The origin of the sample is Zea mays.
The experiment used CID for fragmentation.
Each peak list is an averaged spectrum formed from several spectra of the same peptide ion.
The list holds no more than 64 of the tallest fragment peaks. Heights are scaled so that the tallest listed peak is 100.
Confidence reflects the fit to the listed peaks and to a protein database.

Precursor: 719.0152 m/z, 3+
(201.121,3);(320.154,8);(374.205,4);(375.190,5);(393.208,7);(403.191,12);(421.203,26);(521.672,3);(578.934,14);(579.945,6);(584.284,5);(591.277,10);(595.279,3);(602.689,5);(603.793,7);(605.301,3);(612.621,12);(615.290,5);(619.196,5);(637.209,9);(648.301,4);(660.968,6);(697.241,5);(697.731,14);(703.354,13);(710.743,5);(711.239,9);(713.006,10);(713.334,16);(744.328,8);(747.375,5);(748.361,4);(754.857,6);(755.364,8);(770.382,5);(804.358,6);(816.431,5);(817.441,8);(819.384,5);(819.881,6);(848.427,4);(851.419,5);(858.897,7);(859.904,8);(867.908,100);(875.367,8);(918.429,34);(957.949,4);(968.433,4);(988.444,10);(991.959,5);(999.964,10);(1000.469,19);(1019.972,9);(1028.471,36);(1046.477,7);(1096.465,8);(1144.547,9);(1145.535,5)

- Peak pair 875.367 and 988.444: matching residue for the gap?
  Taking the difference yields 113.077, in agreement with leucine or isoleucine (L/I), residue mass 113.084.

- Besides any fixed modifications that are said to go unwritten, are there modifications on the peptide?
  None to report.

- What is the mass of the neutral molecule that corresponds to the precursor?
  2154.024 Da, i.e. (m/z − 1.00728) × 3.

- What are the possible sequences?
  {"VGYTPEINHGVLMEMAEHK": "very strong"}

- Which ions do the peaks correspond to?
  y15(2+) at 867.908 | y18(2+) at 1028.471 | y16(2+) at 918.429 | b4 at 421.203 | y17(2+) 13C at 1000.469 | parent-17(3+) at 713.334 | y16(3+) at 612.621 | b4-18 at 403.191 | internal-PEINH at 591.277 | y17(2+) at 999.964 | y8 at 988.444 | parent-18(3+) at 713.006 | y18-17(2+) at 1019.972 | y10 at 1144.547 | y7 at 875.367 | y6 at 744.328 | b3 at 320.154 | y13(2+) 13C at 755.364 | a4 at 393.208 | y15-18(2+) at 858.897 | y13(2+) at 754.857 | y14(2+) 13C at 819.881 | y10 13C at 1145.535 | y5 at 615.290 | b11(2+) at 584.284 | y14(2+) at 819.384 | internal-PEINHG at 648.301